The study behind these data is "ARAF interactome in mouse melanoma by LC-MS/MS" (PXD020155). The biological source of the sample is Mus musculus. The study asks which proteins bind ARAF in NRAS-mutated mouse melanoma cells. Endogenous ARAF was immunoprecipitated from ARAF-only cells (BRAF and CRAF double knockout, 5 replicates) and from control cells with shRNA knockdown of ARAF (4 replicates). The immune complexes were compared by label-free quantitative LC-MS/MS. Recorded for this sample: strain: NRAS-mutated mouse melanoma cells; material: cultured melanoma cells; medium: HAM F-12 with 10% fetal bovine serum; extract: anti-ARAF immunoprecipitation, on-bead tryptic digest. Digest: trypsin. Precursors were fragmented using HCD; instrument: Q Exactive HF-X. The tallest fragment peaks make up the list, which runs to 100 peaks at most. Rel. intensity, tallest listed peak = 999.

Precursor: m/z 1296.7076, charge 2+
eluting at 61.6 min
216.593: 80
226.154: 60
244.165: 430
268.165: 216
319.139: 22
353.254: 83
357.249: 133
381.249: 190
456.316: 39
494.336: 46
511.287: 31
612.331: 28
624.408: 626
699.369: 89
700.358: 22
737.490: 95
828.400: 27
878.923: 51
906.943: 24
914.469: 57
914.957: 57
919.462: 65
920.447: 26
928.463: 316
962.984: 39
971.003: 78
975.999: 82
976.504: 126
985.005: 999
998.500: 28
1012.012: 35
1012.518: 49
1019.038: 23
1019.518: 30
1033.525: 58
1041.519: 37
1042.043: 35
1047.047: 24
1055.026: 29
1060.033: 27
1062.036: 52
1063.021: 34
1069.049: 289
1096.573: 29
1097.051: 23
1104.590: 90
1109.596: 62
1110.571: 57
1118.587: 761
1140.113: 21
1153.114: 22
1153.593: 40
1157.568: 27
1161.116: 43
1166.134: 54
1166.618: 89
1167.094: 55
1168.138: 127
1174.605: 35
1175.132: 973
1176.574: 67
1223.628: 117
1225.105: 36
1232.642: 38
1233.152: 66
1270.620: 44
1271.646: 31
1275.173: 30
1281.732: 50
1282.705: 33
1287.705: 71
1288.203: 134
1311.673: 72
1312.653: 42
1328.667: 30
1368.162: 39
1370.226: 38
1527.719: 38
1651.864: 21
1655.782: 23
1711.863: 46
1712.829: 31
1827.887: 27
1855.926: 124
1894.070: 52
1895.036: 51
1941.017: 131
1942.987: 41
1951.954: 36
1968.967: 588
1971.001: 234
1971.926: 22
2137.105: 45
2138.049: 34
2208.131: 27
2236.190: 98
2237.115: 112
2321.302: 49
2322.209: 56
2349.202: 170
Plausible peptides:
- KEGPVTSPPFRDSEQTVIPAVIPK [99%]
Precursor mass error: +1.8 ppm; Intensity explained: 76%; Bond coverage: 16 of 23; Taxon: Mus musculus; Residues whose order the peaks leave open: G3-V5, P8-D12, S13-E14
Annotation: 226.154 = y2-H2O | 244.165 = y2 | 268.165 = PAV internal | 357.249 = y3 | 381.249 = VIPA internal | 456.316 = y4 | 511.287 = b5 | 612.331 = b6 | 624.408 = y6 | 699.369 = b7 | 737.490 = y7 | 828.400 = b15^2 | 878.923 = b16^2 | 919.462 = b17-H2O^2 | 928.463 = b17^2 | 975.999 = b18-H2O^2 | 976.504 = b18-NH3^2 | 985.005 = b18^2 | 1033.525 = b19^2 | 1060.033 = b20-H2O^2 | 1069.049 = b20^2 | 1109.596 = b21-H2O^2 | 1118.587 = b21^2 | 1166.134 = b22-H2O^2 | 1166.618 = b22-NH3^2 | 1168.138 = y22^2 | 1175.132 = b22^2 | 1223.628 = b23^2 | 1232.642 = y23^2 | 1233.152 = y23^2 13C | 1281.732 = y12 | 1287.705 = prec-H2O^2 | 1288.203 = prec-NH3^2 | 1311.673 = b12 | 1527.719 = b14 | 1655.782 = b15 | 1855.926 = b17 | 1894.070 = y17 | 1941.017 = a18 | 1951.954 = b18-NH3 | 1968.967 = b18 | 2137.105 = b20 | 2236.190 = b21 | 2349.202 = b22